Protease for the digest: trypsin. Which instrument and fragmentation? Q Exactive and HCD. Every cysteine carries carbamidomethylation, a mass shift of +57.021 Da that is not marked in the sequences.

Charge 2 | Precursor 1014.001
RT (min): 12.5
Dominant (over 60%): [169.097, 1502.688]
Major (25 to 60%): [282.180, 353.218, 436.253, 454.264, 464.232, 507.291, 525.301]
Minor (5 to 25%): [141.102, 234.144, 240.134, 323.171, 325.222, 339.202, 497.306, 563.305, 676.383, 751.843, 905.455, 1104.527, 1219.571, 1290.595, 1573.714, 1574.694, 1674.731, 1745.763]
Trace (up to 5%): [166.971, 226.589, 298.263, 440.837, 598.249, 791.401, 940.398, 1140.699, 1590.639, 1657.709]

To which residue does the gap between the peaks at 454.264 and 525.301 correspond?
The match is alanine (A): gap 71.037, residue mass 71.037.

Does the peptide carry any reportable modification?
Nope.

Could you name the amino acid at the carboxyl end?
The residue is lysine (K).

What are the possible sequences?
* PALATAPDADAQNDLVTESK - 99%

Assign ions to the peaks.
1502.688 y14 | 169.097 b2 | 282.180 b3 | 507.291 b6-H2O | 436.253 b5-H2O | 353.218 b4 | 525.301 b6 | 454.264 b5 | 464.232 y4 | 1573.714 y15 | 325.222 a4 | 1104.527 b12-H2O | 1290.595 y12 | 497.306 a6 | 234.144 y2 | 751.843 y14++ | 563.305 y5 | 905.455 y8 | 141.102 a2 | 1219.571 y11 | 676.383 y6 | 791.401 y7

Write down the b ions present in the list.
b2, b3, b4, b5 and b6.

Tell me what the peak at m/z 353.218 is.
The annotation at m/z 353.218 is b4, which stands for the first 4 residues (PALA), charge 1+.

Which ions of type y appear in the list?
y2, y4, y5, y6, y7, y8, y11, y12, y14 and y15.